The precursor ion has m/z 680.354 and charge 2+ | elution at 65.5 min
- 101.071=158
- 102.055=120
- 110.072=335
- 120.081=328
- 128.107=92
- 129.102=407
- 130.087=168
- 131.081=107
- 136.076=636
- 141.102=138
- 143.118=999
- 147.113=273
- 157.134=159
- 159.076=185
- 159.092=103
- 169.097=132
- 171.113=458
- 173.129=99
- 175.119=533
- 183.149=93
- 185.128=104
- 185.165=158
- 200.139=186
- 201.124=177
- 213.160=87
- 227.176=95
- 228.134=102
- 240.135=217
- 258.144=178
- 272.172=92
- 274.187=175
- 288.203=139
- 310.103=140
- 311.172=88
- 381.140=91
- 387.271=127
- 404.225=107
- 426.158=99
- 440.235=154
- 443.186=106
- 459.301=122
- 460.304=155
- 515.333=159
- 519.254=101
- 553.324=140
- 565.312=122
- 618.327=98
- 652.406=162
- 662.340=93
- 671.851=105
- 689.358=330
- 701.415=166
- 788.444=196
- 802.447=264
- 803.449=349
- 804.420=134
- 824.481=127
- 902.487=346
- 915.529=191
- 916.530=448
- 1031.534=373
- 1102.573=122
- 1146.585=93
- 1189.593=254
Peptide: GISAENSWQIVR 99%
PTMs: none
Formula: C59H94N18O19
Calculated monoisotopic mass: 1358.6943 Da
Cleavages seen: 10 of 11
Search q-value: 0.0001
Protein match: PX domain-containing protein kinase-like protein (Pxk, Q8BX57)
Position in protein: 43-54
Assignments:
- 101.071=158 <imm(Q)>
- 102.055=120 <imm(E)>
- 110.072=335 <n/a>
- 120.081=328 <n/a>
- 128.107=92 <n/a>
- 129.102=407 <n/a>
- 130.087=168 <n/a>
- 131.081=107 <n/a>
- 136.076=636 <n/a>
- 141.102=138 <n/a>
- 143.118=999 <a2>
- 147.113=273 <n/a>
- 157.134=159 <n/a>
- 159.076=185 <n/a>
- 159.092=103 <imm(W)>
- 169.097=132 <n/a>
- 171.113=458 <b2>
- 173.129=99 <n/a>
- 175.119=533 <y1>
- 183.149=93 <n/a>
- 185.128=104 <n/a>
- 185.165=158 <n/a>
- 200.139=186 <n/a>
- 201.124=177 <n/a>
- 213.160=87 <n/a>
- 227.176=95 <n/a>
- 228.134=102 <n/a>
- 240.135=217 <b3-18>
- 258.144=178 <b3>
- 272.172=92 <n/a>
- 274.187=175 <y2>
- 288.203=139 <n/a>
- 310.103=140 <n/a>
- 311.172=88 <b4-18>
- 381.140=91 <n/a>
- 387.271=127 <y3>
- 404.225=107 <n/a>
- 426.158=99 <n/a>
- 440.235=154 <n/a>
- 443.186=106 <n/a>
- 459.301=122 <n/a>
- 460.304=155 <n/a>
- 515.333=159 <y4>
- 519.254=101 <n/a>
- 553.324=140 <n/a>
- 565.312=122 <n/a>
- 618.327=98 <n/a>
- 652.406=162 <n/a>
- 662.340=93 <n/a>
- 671.851=105 <precursor-17^2>
- 689.358=330 <n/a>
- 701.415=166 <y5>
- 788.444=196 <y6>
- 802.447=264 <n/a>
- 803.449=349 <n/a>
- 804.420=134 <n/a>
- 824.481=127 <n/a>
- 902.487=346 <y7>
- 915.529=191 <n/a>
- 916.530=448 <n/a>
- 1031.534=373 <y8>
- 1102.573=122 <y9>
- 1146.585=93 <n/a>
- 1189.593=254 <y10>

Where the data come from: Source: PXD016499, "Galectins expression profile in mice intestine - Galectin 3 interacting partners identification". The analysed material came from Mus musculus. Peptides were produced with trypsin as the protease. Dissociation method: HCD.